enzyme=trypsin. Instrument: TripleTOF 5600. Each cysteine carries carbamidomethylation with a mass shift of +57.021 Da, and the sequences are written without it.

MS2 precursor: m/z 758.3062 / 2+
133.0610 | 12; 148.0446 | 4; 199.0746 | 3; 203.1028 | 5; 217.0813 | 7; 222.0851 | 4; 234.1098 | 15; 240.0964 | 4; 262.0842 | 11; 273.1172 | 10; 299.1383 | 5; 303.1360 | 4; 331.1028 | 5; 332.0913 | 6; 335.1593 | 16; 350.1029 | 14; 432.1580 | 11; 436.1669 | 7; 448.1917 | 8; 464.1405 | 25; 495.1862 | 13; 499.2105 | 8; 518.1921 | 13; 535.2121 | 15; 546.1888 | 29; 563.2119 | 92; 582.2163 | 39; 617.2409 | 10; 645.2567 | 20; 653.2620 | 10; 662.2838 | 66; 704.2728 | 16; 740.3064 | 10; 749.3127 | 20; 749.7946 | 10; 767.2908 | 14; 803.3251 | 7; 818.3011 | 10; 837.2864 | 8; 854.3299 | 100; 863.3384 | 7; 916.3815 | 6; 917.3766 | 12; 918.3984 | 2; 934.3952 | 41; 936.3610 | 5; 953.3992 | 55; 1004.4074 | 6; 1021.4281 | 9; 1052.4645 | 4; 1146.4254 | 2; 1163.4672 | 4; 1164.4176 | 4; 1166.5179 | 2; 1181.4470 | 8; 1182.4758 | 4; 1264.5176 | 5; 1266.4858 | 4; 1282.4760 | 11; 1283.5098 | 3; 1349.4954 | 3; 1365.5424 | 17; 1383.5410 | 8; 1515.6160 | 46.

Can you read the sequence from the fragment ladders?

The neutral mass of the precursor (m/z 758.3062, 2+) is 1514.598 Da.

Here is the y series, read from the C-terminus and starting from water plus a proton (19.018):
y1 133.0610: +114.0432 = N
y2 234.1098: +101.0488 = T
y3 335.1593: +101.0495 = T
y4 495.1862: +160.0269 = C(+57.02)
y5 582.2163: +87.0301 = S
y6 653.2620: +71.0457 = A
y7 767.2908: +114.0288 = N
y8 854.3299: +87.0391 = S
y9 953.3992: +99.0693 = V
y10 1052.4645: +99.0653 = V
y11 1166.5179: +114.0534 = N
Subtract the last y ion from the whole peptide (MH+): 349.09 = an open gap

b-ion series, N-terminus onward, starting at 1.007 (a proton):
b(n) 350.1029: +349.0956 = an open gap
b(n) 464.1405: +114.0376 = N
b(n) 563.2119: +99.0714 = V
b(n) 662.2838: +99.0719 = V
b(n) 749.3127: +87.0289 = S
b(n) 934.3952: +185.0825 = tentatively A + N, or G + Q, order unknown
b(n) 1021.4281: +87.0329 = S
b(n) 1181.4470: +160.0189 = C(+57.02)
b(n) 1383.5410: +202.0940 = tentatively A + M, or T + T, order unknown
(MH+ - H2O) less the final b ion: 114.05 = N

Putting the steps together: <gap 349.0956>NVVSNASCTTN. This is not a full sequence.

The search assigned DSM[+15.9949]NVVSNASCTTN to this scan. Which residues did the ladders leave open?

349.0956 Da is DSM[+15.9949], whose residues add up to 349.094.
Whole peptide: calculated 1514.598 Da, measured 1514.598.

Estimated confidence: confident, 99%
Ions assigned: 133.06 = y1 | 234.11 = y2 | 335.16 = y3 | 495.19 = y4 | 582.22 = y5 | 653.26 = y6 | 767.29 = y7 | 854.33 = y8 | 953.40 = y9 | 1052.46 = y10 | 1166.52 = y11 | 350.10 = b3 | 464.14 = b4 | 563.21 = b5 | 662.28 = b6 | 749.31 = b7 | 934.40 = b9 | 1021.43 = b10 | 1181.45 = b11 | 1383.54 = b13 | 217.08 = y2-NH3 | 936.36 = y9-NH3 | 332.09 = b3-H2O | 499.21 = b5-CH4SO | 546.19 = b5-NH3 | 645.26 = b6-NH3 | 916.38 = b9-H2O | 917.38 = b9-NH3 | 1004.41 = b10-NH3 | 1163.47 = b11-H2O | 1164.42 = b11-NH3 | 1264.52 = b12-H2O | 1365.54 = b13-H2O | 749.79 = precursor-NH3++ | 203.10 = internal-TT | 262.08 = internal-M[+15.9949]N | 273.12 = internal-SNA